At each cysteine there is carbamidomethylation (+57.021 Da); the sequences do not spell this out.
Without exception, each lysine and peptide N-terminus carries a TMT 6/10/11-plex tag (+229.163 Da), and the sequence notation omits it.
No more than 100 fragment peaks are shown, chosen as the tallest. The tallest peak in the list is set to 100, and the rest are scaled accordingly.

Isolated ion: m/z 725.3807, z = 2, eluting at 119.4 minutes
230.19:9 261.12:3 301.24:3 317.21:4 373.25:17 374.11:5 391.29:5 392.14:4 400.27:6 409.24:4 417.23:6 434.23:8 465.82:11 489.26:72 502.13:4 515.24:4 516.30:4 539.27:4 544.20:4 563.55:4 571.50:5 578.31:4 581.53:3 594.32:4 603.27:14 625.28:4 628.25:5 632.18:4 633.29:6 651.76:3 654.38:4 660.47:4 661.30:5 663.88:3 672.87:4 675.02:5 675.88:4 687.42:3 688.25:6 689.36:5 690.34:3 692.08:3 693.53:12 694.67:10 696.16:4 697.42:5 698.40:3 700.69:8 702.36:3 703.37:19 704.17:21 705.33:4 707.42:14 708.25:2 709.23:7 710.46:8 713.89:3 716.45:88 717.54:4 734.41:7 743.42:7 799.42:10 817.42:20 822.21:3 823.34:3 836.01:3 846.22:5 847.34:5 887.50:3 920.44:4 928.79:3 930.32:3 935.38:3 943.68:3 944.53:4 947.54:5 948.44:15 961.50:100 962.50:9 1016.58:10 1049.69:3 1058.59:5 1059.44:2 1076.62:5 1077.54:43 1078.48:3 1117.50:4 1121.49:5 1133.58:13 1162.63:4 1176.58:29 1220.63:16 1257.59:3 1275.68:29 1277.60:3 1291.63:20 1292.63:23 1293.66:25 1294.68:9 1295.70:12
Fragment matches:
  373.25 y3
  633.29 y5
  734.41 y6
  961.50 y8
  1076.62 y9
  1133.58 y10
  317.21 b1
  489.26 b3
  603.27 b4
  817.42 b6
  948.44 b7
  1077.54 b8
  1176.58 b9
  1275.68 b10
  944.53 y8-NH3
  1058.59 y9-H2O
  799.42 b6-H2O
  1257.59 b10-H2O
  920.44 a7
  962.50 y8 M+1
  1078.48 b8 M+1
What it could be:
* SGDNITMEVVR | uncertain, 50%
* SGDNLTMEVVR | uncertain, 50%
Precursor neutral mass: 1448.747 Da

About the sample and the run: Derived from Rattus norvegicus. Sample details: strain: Han Wistar (RjHan:WI); time: 12 weeks on diet; diet: CDAA and CSAA animals mixed in one TMT plex. Proteins were digested with trypsin. Fragment spectra were generated by CID and measured on Orbitrap Fusion Lumos. The fragment scans are low resolution (about ±0.5 m/z).